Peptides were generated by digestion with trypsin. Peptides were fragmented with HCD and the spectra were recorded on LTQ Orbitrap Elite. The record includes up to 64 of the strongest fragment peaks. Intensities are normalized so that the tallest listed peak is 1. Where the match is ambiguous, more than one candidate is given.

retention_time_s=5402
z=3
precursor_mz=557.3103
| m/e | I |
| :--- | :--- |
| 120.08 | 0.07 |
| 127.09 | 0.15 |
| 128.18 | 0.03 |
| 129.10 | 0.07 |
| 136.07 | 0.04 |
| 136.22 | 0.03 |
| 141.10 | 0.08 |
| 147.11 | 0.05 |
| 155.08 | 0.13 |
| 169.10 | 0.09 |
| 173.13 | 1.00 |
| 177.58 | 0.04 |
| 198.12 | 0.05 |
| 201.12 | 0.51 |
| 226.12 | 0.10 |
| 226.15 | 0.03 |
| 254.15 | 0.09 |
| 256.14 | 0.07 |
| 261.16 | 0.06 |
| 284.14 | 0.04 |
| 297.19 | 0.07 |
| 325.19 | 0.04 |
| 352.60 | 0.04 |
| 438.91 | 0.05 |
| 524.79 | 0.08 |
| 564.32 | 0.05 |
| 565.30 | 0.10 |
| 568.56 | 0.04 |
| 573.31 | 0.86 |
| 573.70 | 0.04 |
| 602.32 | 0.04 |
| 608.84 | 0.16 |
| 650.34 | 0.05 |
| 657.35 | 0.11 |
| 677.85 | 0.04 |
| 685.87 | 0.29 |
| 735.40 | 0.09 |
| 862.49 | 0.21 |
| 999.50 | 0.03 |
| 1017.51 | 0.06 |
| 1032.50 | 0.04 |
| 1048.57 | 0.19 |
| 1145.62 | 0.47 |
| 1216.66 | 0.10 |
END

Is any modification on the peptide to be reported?
No, none.

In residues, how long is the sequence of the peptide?
It has 16 residues.

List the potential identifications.
- SLVGPAPWGFRLQGGK [99%]

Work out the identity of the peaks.
173.13 is a2, 573.31 is y10++, 201.12 is b2, 1145.62 is y10, 685.87 is y13++, 862.49 is y8, 1048.57 is y9, 608.84 is y11++, 127.09 is internal GP-CO, 155.08 is internal GP, 657.35 is y12++, 1216.66 is y11, 226.12 is internal GPA, 735.40 is y14++, 254.15 is internal VGP, 169.10 is internal PA, 141.10 is internal PA-CO, 524.79 is y9++, 120.08 is Imm-F, 129.10 is y1-H2O, 256.14 is internal PW-CO, 261.16 is y3, 147.11 is y1, 325.19 is internal VGPA, 284.14 is internal PW

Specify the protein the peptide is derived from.
PDZ and LIM domain protein 5 (PDLIM5, Q96HC4), residues 7 to 22.

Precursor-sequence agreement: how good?
Error -0.6 ppm vs. calculated m/z 557.3106.

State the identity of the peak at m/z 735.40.
m/z 735.40 is identified as y14++, representing the last 14 residues (VGPAPWGFRLQGGK), charge 2+.

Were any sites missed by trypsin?
It contains 1, located after R11.